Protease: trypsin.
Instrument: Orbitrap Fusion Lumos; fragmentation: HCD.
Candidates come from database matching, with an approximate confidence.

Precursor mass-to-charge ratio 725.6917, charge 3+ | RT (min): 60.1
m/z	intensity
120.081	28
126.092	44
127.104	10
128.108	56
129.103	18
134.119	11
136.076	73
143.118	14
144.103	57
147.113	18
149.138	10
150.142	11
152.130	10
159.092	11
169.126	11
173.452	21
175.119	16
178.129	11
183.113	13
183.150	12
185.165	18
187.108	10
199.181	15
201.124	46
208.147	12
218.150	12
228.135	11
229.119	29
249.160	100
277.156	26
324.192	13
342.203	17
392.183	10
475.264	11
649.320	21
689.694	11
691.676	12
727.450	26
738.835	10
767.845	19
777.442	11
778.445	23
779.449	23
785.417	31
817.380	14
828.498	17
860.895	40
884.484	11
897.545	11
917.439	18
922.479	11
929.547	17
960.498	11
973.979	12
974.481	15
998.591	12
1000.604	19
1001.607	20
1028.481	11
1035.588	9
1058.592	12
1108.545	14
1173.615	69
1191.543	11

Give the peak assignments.
y1 147.11; y5 649.32; y8 1028.48; y9 1191.54; y12(2+) 767.85; y13(2+) 817.38; y14(2+) 860.90; y15(2+) 917.44; y16(2+) 973.98; b2 229.12; b3 342.20; y1-18 129.10; b3-18 324.19; a2 201.12; Imm-F 120.08; Imm-Y 136.08; y16(2+) M+1 974.48

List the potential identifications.
EVLLSVEDVYNQHPEFEK
Estimated probability: 0.99
Likely interfering peptide: YIDETTPWILAK [z=2] - y2 218.15; b2 277.16; b3 392.18; y6 727.45; y7 828.50; y8 929.55; y9 1058.59; y10 1173.62